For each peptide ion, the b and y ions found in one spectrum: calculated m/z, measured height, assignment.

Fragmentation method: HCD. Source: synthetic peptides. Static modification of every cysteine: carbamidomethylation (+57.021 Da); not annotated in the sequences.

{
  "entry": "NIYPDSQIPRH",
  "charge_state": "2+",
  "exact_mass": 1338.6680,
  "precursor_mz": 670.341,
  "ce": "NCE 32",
  "mz": [1112.548, 949.485, 931.452, 852.432, 737.405, 650.373, 556.778, 522.315, 488.250, 475.246, 426.720, 409.231, 391.198, 312.178, 228.134, 156.077],
  "RelativeIntensity": [28, 100, 2, 11, 23, 3, 21, 5, 3, 26, 1, 20, 15, 1, 47, 3],
  "annotation": ["y9", "y8", "b8", "y7", "y6", "y5", "y9 2+", "y4", "b4", "y8 2+", "y7 2+", "y3", "b3", "y2", "b2", "y1"]
}

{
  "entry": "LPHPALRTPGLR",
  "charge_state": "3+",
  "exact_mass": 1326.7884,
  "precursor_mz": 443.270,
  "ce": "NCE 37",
  "mz": [980.600, 607.859, 559.333, 543.325, 490.804, 442.277, 406.759, 348.203, 211.144, 175.119],
  "RelativeIntensity": [1, 8, 14, 4, 100, 11, 1, 2, 2, 12],
  "annotation": ["y9", "y11 2+", "y10 2+", "y5", "y9 2+", "y4", "y7 2+", "b3", "b2", "y1"]
}

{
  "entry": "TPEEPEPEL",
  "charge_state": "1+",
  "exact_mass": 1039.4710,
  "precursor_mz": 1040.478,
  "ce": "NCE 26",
  "mz": [939.431, 909.384, 842.378, 780.341, 713.335, 683.288, 584.293, 554.246, 457.193, 358.197, 328.150, 199.108],
  "RelativeIntensity": [8, 20, 5, 3, 8, 100, 97, 5, 32, 67, 5, 6],
  "annotation": ["y8", "b8", "y7", "b7", "y6", "b6", "y5", "b5", "b4", "y3", "b3", "b2"]
}

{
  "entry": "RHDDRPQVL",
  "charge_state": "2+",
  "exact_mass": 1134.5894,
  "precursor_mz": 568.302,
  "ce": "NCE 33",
  "mz": [979.496, 842.437, 727.410, 680.322, 612.383, 524.221, 502.755, 490.251, 456.282, 409.194, 389.191, 340.665, 294.167, 132.102],
  "RelativeIntensity": [50, 24, 100, 14, 86, 74, 26, 25, 20, 73, 13, 30, 16, 9],
  "annotation": ["y8", "y7", "y6", "b5", "y5", "b4", "b8 2+", "y8 2+", "y4", "b3", "b6 2+", "b5 2+", "b2", "y1"]
}

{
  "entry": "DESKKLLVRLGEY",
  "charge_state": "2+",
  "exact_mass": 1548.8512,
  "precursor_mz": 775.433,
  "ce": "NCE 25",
  "mz": [1218.757, 1090.662, 1069.636, 962.567, 913.535, 849.483, 814.467, 736.399, 717.919, 701.383, 684.896, 653.398, 637.330, 620.375, 609.882, 591.864, 588.299, 545.835, 535.322, 481.229, 460.204, 368.145, 332.109, 245.077, 182.081],
  "RelativeIntensity": [3, 50, 6, 76, 21, 57, 23, 48, 88, 31, 77, 100, 39, 12, 22, 20, 34, 8, 9, 10, 11, 2, 9, 11, 8],
  "annotation": ["y10", "y9", "b9", "y8", "b8", "y7", "b7", "y6", "y12 2+", "b6", "b12 2+", "y11 2+", "y5", "b11 2+", "y10 2+", "b10 2+", "b5", "y9 2+", "b9 2+", "y4", "b4", "y3", "b3", "b2", "y1"]
}